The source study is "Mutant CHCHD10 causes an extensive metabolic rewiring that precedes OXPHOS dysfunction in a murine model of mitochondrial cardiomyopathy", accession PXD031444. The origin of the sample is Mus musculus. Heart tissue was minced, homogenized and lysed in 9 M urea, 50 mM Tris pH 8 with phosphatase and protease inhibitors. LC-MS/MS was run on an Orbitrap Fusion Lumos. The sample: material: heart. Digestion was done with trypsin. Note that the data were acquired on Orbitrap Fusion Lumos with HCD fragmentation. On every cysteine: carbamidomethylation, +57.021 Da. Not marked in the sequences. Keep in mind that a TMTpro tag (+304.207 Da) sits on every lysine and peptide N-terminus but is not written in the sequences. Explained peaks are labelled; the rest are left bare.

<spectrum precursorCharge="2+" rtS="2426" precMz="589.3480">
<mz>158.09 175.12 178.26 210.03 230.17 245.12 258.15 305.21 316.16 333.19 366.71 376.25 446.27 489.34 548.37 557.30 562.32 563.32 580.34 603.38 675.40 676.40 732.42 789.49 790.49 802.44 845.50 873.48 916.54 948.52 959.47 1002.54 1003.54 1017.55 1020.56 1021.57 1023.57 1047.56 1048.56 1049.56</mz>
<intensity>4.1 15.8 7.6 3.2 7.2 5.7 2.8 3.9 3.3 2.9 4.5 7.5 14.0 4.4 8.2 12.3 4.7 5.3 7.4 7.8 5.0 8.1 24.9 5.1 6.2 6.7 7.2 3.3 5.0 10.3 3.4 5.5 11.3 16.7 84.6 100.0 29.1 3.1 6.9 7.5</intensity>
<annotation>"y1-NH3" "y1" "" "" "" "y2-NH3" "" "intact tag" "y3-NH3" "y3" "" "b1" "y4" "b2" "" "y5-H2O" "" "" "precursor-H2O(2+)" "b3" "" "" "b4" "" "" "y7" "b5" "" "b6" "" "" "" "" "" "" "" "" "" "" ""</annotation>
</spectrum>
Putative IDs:
#1 ALNELASR, probability 99%
Modifications: only the fixed ones | Error: +2.3 ppm | Bonds covered: 7 of 7 | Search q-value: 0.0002 | Species: Mus musculus | Measured neutral mass: 1176.681 Da